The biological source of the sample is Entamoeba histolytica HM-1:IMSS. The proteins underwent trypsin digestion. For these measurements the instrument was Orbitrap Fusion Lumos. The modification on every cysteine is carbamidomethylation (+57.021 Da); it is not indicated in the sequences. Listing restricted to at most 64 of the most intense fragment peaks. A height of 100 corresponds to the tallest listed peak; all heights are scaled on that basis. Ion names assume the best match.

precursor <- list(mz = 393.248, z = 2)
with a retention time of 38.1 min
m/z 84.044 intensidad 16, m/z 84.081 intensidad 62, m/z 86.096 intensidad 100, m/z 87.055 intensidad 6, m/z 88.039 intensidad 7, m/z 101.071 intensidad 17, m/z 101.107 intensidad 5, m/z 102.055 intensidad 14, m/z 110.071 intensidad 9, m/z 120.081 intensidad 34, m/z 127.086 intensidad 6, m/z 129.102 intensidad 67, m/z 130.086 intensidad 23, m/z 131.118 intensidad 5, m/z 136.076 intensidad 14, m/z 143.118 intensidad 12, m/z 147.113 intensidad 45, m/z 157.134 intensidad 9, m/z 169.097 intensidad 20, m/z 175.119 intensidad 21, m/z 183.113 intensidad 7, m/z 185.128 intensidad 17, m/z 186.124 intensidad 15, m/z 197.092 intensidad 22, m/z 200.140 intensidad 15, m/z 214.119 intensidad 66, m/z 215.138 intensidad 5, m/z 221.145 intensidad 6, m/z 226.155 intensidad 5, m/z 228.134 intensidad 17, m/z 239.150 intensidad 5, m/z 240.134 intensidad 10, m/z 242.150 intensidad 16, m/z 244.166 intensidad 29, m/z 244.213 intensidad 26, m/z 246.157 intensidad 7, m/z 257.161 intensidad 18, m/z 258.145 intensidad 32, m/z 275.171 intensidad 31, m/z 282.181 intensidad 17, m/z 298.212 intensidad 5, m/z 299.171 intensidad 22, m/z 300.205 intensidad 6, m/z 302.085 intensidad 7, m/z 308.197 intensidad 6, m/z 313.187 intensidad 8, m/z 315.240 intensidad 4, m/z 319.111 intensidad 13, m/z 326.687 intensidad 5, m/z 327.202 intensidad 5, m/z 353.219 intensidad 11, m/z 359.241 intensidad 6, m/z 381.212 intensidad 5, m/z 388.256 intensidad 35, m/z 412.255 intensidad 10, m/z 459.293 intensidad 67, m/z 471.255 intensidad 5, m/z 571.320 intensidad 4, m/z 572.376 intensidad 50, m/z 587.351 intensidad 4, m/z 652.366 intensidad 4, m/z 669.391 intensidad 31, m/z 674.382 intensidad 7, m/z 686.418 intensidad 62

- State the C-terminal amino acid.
  Lysine, i.e. K.

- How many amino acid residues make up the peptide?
  7 residues.

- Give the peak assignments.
  immonium L/I = 86.096; y4 = 459.293; y1-H2O = 129.102; b2 = 214.119; y6 = 686.418; immonium K-NH3 = 84.081; y5 = 572.376; y1 = 147.113; y3 = 388.256; y2-NH3 = 258.145; y2 = 275.171; y6-NH3 = 669.391; y1-NH3 = 130.086; b2-NH3 = 197.092; NIA internal = 299.171; y2-H2O = 257.161; IA internal = 185.128; NI internal = 228.134; immonium Q = 101.071; LQ internal = 242.150; immonium Q-NH3 = 84.044; a2 = 186.124; NI-CO internal = 200.140; NIAL internal = 412.255; IA-CO internal = 157.134; ALQ internal = 313.187; immonium N = 87.055; IAL internal = 298.212; immonium K = 101.107; b3 = 327.202; b4-NH3 = 381.212

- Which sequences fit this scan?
  * VNIALQK [near certain]